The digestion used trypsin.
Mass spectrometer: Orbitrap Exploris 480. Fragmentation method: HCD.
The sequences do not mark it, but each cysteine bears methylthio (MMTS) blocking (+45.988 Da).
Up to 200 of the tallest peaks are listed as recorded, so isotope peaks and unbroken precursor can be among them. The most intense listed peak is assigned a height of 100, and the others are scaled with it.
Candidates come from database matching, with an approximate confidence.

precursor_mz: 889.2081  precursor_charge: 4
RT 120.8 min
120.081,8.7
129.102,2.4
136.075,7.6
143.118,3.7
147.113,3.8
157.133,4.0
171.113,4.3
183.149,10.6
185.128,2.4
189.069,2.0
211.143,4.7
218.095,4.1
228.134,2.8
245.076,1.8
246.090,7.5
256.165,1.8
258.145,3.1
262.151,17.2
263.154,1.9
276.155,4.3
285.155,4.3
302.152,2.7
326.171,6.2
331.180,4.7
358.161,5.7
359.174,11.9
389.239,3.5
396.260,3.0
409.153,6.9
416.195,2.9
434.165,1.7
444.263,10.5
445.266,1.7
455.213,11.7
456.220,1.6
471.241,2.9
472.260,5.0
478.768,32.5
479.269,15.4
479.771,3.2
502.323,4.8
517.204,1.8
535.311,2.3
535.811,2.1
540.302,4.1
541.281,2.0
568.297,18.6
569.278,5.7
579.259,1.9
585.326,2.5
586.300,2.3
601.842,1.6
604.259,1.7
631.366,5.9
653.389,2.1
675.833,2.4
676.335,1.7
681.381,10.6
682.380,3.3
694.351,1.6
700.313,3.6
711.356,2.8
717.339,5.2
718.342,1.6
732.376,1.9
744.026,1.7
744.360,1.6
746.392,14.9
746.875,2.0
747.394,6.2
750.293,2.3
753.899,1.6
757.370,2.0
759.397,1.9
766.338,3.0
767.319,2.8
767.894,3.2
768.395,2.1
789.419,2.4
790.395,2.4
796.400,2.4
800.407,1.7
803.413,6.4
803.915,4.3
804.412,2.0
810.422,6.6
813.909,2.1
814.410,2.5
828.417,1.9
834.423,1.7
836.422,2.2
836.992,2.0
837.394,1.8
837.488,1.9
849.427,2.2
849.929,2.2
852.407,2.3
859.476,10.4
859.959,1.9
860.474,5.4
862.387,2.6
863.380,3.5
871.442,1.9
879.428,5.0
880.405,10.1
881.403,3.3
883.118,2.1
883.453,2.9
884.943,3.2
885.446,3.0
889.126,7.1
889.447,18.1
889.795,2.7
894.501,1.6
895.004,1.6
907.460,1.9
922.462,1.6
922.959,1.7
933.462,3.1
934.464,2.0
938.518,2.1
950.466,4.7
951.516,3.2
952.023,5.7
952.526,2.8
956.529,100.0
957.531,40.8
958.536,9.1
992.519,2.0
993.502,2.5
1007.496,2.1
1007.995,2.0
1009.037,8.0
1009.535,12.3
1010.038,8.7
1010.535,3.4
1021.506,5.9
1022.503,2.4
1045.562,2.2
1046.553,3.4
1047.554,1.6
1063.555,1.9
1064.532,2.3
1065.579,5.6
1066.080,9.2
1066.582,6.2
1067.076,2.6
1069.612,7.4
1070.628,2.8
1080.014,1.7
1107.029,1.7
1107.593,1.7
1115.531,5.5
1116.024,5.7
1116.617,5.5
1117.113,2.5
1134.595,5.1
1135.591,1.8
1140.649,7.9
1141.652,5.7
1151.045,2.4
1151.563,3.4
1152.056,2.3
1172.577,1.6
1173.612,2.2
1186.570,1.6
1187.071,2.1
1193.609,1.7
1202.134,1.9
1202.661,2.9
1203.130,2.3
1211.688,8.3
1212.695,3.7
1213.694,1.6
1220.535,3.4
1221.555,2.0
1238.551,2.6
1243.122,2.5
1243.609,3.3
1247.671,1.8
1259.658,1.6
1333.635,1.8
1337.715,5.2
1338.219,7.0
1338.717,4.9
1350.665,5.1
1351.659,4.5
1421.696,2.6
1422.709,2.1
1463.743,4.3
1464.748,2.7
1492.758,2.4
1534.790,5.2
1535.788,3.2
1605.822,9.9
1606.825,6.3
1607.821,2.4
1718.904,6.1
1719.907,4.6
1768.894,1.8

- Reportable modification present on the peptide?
  No reportable modification.

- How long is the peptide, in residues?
  A total of 33 residues.

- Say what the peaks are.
  y1 (147.113), y2 (276.155), y3 (389.239), y4 (502.323), y5 (631.366), y6 (746.392), y7 (859.476), y8 (956.529), y8(2+) (478.768), y9 (1069.612), y9(2+) (535.311), y10 (1140.649), y11 (1211.688), y19(2+) (1045.562), y25(2+) (1337.715), b2 (171.113), b3 (302.152), b4 (359.174), b5 (472.260), b6 (586.300), b7 (717.339), b8 (880.405), b12 (1238.551), b20(2+) (1080.014), b21(2+) (1115.531), b21(3+) (744.026), b24(2+) (1243.122), y1-H2O (129.102), y2-H2O (258.145), y8-H2O (938.518), b6-NH3 (569.278), b7-NH3 (700.313), b8-H2O (862.387), b8-NH3 (863.380), b12-H2O (1220.535), b13-H2O (1333.635), b21-NH3(2+) (1107.029), a2 (143.118), a4 (331.180), a5 (444.263), a8 (852.407), int AI-CO (157.133), int LP-CO (183.149), int AI (185.128), int GM (189.069), int LP (211.143), int NM-CO (218.095), int IN (228.134), int DE (245.076), int NM (246.090), int AIA (256.165), int GIN (285.155), int PID (326.171), int IDE (358.161), int NMY (409.153), int MGIN (416.195), int PIDE (455.213), int IDEL (471.241), int PIDEL (568.297), int PSSSLL (585.326), int PIDELI (681.381), imm. Y (136.075), a5+i (445.266), int PIDE+i (456.220), y8(2+)+i (479.269), y8(2+)+2i (479.771), y9(2+)+i (535.811), int PIDELI+i (682.380), b7+i (718.342), b21(3+)+i (744.360), y6+i (747.394), y7+i (860.474), b8+i (881.403), y8+i (957.531), y8+2i (958.536), b21(2+)+i (1116.024), y10+i (1141.652), y11+i (1212.695), y11+2i (1213.694), y25(2+)+i (1338.219), y25(2+)+2i (1338.717)

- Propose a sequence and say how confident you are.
  - LGMGINMYPSSSLLGQHKDEAIAALPIDELIEK: very strong, 99%

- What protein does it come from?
  Plasma membrane ATPase (AXG93_1731s1010, A0A176VW81), residues 695 to 727 (other genes whose proteins hold it: 1).

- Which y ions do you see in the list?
  y1, y2, y3, y4, y5, y6, y7, y8, y9, y10, y11, y19 and y25.

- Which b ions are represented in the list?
  b2, b3, b4, b5, b6, b7, b8, b12, b20, b21 and b24.

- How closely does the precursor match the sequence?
  The deviation from the calculated m/z of 889.2125 is -4.9 ppm.